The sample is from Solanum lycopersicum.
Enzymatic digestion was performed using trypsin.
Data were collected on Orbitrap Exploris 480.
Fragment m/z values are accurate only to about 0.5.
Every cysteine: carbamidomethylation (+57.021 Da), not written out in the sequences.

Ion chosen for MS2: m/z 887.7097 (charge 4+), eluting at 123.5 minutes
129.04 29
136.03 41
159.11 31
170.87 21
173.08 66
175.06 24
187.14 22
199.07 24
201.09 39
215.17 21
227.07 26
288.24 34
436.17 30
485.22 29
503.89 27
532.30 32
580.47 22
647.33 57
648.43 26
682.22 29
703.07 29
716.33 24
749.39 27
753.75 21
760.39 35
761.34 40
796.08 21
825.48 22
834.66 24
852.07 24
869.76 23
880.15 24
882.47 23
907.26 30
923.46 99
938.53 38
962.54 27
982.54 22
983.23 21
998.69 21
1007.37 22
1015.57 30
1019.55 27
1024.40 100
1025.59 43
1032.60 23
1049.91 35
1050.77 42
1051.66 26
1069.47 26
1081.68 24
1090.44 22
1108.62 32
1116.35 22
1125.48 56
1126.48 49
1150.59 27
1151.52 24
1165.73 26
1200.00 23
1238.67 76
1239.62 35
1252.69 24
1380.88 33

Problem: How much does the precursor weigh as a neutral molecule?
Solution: A neutral mass of 3546.810 Da follows from (m/z − 1.00728) × 4.

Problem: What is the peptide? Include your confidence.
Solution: {"SISSQPPIKFPISNNNAQSWLLTTYLDDELR": 0.99}

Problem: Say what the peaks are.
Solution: y8+ (1024.40), y7+ (923.46), y10+ (1238.67), a2+ (173.08), y5+ (647.33), y9+ (1125.48), y9+ isotope (1126.48), y8+ isotope (1025.59), Imm-Y (136.03), b2+ (201.09), b9+ (938.53), y6+ (760.39), y10+ isotope (1239.62), y2+ (288.24), y4+ (532.30), Imm-W (159.11), b5-H2O+ (485.22), b18++ (962.54), b14++ (749.39), b11-NH3+ (1165.73), y1+ (175.06)

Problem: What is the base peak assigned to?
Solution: That's y8+ at m/z 1024.40, in other words the last 8 residues (TYLDDELR), charge 1+.

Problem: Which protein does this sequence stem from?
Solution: Plastid lipid associated protein CHRC (ChrC, Q0ZPA3), residues 274 to 304.